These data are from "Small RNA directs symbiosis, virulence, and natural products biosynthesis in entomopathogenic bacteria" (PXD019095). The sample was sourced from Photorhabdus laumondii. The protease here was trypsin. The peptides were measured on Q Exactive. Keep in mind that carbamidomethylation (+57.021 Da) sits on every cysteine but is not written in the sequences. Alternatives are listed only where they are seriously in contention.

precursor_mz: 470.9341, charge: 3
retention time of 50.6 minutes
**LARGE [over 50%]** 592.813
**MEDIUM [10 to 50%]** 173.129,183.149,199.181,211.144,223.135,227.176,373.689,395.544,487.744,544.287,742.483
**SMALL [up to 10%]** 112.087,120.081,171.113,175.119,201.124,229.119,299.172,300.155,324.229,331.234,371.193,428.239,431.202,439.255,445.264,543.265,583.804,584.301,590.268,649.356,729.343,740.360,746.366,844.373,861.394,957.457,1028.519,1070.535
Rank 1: ILPIIDWDNRR - 0.99
Mass error: +1.8 ppm
Matched intensity: 90%
Organism: Photorhabdus laumondii
Observed mass: 1409.780 Da
Residues whose order the peaks leave open: W7-D8, N9-R10
Peaks accounted for: 112.087 [R-NH3 immonium]; 175.119 [y1]; 183.149 [int(LP-CO)]; 199.181 [a2]; 201.124 [int(ID-CO)]; 211.144 [int(LP)]; 223.135 [y3^2]; 227.176 [b2]; 229.119 [int(ID)]; 324.229 [b3]; 373.689 [y5^2]; 395.544 [y9^3]; 428.239 [y3-NH3]; 431.202 [y6^2]; 439.255 [int(PIID)]; 445.264 [y3]; 487.744 [y7^2]; 543.265 [y4-NH3]; 544.287 [y8^2]; 583.804 [y9-H2O^2]; 584.301 [y9-NH3^2]; 592.813 [y9^2]; 649.356 [y10^2]; 729.343 [y5-NH3]; 740.360 [int(PIIDWD)]; 746.366 [y5]; 844.373 [y6-NH3]; 861.394 [y6]; 957.457 [y7-NH3]; 1070.535 [y8-NH3]